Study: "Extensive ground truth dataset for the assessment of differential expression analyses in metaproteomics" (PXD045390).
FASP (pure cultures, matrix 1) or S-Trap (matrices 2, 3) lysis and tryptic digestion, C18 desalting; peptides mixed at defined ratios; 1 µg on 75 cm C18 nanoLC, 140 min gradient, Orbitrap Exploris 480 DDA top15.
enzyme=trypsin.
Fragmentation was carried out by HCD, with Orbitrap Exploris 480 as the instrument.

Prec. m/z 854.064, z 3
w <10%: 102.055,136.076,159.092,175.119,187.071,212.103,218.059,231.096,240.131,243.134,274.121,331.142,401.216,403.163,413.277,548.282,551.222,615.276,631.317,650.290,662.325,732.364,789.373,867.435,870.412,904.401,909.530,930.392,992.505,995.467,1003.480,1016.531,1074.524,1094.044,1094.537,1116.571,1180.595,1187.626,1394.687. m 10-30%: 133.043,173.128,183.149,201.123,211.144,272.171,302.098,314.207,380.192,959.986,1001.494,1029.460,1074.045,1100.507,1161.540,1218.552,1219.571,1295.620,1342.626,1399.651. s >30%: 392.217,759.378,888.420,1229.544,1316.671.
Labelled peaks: 175.119 (y1) | 272.171 (y2) | 401.216 (y3) | 548.282 (y4) | 662.325 (y5) | 759.378 (y6) | 380.192 (y6 2+) | 888.420 (y7) | 1001.494 (y8) | 1161.540 (y9) | 1218.552 (y10) | 231.096 (b2) | 930.392 (b8) | 1029.460 (b9) | 1100.507 (b10) | 1229.544 (b11) | 615.276 (b11 2+) | 1342.626 (b12) | 1399.651 (b13) | 870.412 (y7-H2O) | 187.071 (internal AD) | 212.103 (internal PN) | 218.059 (internal GC[+57.0215]) | 243.134 (internal EL) | 274.121 (internal C[+57.0215]L) | 331.142 (internal LGC[+57.0215]) | 403.163 (internal C[+57.0215]LE) | 102.055 (immonium E) | 133.043 (immonium C(cam))
Plausible peptides:
1) TETQFHADVAELGC[+57.0215]LEPNFEPR, probability 99%
Modified residues: carbamidomethylation on C14 | Formula: C111H166N30O38S | Share of listed intensity explained: 54% | Bond coverage: 15 of 21 | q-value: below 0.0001 | Neutral mass: 2559.170 Da | Residues whose order the peaks leave open: T1-E2, T3-D8
Probably mixed in: SLLVDGKPVYDEPLY/2 at m/z 854.45, with 201.123 (b2) | 314.207 (b3) | 392.217 (y3) | 413.277 (b4) | 995.467 (y8) | 1180.595 (y10) | 1187.626 (b11) | 1295.620 (y11) | 1316.671 (b12) | 1394.687 (y12)